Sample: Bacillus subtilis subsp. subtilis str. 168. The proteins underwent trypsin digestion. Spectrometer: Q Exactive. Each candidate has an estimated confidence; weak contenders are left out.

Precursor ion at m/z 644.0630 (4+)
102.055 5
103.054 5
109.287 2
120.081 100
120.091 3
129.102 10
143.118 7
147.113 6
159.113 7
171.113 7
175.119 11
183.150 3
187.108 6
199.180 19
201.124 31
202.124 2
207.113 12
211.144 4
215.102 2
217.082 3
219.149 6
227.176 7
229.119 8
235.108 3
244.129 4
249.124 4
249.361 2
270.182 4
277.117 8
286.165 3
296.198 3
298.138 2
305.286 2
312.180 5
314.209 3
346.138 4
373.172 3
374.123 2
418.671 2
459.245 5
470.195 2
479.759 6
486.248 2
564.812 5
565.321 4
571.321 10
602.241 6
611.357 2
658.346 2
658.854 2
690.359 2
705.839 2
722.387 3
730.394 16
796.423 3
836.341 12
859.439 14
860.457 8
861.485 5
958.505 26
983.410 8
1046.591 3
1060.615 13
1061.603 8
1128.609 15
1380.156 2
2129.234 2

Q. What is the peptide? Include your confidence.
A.
  SFKDENDFFESVGIVESALFHR - 0.99

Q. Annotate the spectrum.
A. 102.055 is E immonium, 120.081 is F immonium, 143.118 is GI-CO internal, 159.113 is SV-CO internal, 171.113 is GI internal, 175.119 is y1, 187.108 is SV internal, 201.124 is VE-CO internal, 207.113 is a2, 217.082 is ES internal, 229.119 is VE internal, 235.108 is b2, 244.129 is KD internal, 249.124 is FE-CO internal, 270.182 is VGI internal, 277.117 is FE internal, 312.180 is y2, 373.172 is KDE internal, 418.671 is b7++, 459.245 is y3, 479.759 is y8++, 564.812 is y10++, 722.387 is y13++, 730.394 is y6, 836.341 is b7, 859.439 is y7, 860.457 is y15-H2O++, 958.505 is y8, 983.410 is b8, 1128.609 is y10